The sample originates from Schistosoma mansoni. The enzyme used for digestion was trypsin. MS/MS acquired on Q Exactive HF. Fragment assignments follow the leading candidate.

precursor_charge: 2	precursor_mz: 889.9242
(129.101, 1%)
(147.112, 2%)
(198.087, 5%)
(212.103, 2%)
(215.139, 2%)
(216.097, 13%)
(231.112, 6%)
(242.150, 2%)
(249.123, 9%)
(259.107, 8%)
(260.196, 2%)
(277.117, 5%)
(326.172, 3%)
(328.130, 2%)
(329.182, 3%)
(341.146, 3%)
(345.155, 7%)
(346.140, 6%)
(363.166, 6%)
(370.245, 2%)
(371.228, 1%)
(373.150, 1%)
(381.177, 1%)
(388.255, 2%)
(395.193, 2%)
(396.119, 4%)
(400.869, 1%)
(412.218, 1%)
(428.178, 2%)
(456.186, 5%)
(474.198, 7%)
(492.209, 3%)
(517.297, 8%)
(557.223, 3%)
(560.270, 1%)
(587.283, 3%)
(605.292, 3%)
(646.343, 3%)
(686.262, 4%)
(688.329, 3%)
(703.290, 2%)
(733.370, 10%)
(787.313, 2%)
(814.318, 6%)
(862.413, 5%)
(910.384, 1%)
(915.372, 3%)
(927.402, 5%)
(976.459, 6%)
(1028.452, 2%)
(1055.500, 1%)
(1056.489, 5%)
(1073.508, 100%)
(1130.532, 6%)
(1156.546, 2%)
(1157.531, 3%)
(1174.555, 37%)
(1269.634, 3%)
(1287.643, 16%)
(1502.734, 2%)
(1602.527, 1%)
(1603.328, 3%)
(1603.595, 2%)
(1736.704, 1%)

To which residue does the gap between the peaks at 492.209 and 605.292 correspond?
Gap of 113.083 observed, consistent with residue mass 113.084 for leucine or isoleucine (L/I).

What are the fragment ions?
147.112: y1 | 260.196: y2 | 388.255: y3 | 517.297: y4 | 646.343: y5 | 733.370: y6 | 862.413: y7 | 976.459: y8 | 1073.508: y9 | 1174.555: y10 | 1287.643: y11 | 1502.734: y13 | 277.117: b2 | 492.209: b4 | 605.292: b5 | 129.101: y1-H2O | 370.245: y3-H2O | 371.228: y3-NH3 | 1055.500: y9-H2O | 1056.489: y9-NH3 | 1156.546: y10-H2O | 1157.531: y10-NH3 | 1269.634: y11-H2O | 259.107: b2-H2O | 346.140: b3-H2O | 474.198: b4-H2O | 587.283: b5-H2O | 688.329: b6-H2O | 249.123: a2 | 198.087: int SQ-H2O | 212.103: int PN | 215.139: int LT | 216.097: int SQ | 242.150: int QL | 329.182: int SQL | 341.146: int PNE | 345.155: int FSQ-H2O | 363.166: int FSQ | 428.178: int PNES | 557.223: int PNESE | 686.262: int PNESEE

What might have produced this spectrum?
1. EFSQLTPNESEEQLK | 99%

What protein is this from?
Reticulocalbin-3 (A0A3Q0KPD3), residues 60 to 74.

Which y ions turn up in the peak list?
y1, y2, y3, y4, y5, y6, y7, y8, y9, y10, y11 and y13.